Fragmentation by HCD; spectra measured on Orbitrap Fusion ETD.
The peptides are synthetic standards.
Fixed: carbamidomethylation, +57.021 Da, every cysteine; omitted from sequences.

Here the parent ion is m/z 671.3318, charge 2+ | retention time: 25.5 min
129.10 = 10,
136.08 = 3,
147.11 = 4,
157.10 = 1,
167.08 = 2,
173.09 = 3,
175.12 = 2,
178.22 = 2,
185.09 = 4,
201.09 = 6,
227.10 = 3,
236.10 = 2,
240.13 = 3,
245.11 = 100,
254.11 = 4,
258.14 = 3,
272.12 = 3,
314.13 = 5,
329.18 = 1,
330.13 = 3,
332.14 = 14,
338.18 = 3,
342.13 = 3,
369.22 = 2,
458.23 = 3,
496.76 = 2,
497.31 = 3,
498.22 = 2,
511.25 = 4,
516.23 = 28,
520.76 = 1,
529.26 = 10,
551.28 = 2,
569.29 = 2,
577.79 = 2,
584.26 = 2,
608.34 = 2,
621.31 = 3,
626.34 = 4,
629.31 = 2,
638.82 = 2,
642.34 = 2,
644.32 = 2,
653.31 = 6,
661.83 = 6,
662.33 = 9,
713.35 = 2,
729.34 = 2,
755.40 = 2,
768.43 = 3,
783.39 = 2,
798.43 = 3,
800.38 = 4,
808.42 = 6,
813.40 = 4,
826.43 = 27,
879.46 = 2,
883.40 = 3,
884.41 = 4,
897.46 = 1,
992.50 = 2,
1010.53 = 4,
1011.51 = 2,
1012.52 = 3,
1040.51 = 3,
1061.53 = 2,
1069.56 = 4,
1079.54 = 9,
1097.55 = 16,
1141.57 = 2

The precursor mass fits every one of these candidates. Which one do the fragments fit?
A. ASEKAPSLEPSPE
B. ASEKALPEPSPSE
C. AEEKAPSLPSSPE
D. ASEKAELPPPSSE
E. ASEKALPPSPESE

Answer: C

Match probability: 99%
Assignments: {"157.10": "internal PS-CO", "167.08": "internal PS-H2O", "173.09": "a2", "185.09": "internal PS", "201.09": "b2", "227.10": "y2-H2O", "240.13": "internal EK-H2O", "245.11": "y2", "254.11": "internal PSS-H2O", "258.14": "internal EK", "272.12": "internal PSS", "314.13": "y3-H2O", "329.18": "internal EKA", "330.13": "b3", "332.14": "y3", "369.22": "internal APSL", "458.23": "b4", "496.76": "b10-H2O++", "498.22": "y5-H2O", "511.25": "b5-H2O", "516.23": "y5", "529.26": "b5", "569.29": "internal PSLPSS", "629.31": "y6", "662.33": "precursor-H2O++", "713.35": "b7", "798.43": "a8", "808.42": "b8-H2O", "813.40": "y8", "826.43": "b8", "992.50": "b10-H2O", "1012.52": "y10", "1069.56": "a11", "1079.54": "b11-H2O", "1097.55": "b11", "1141.57": "y11"}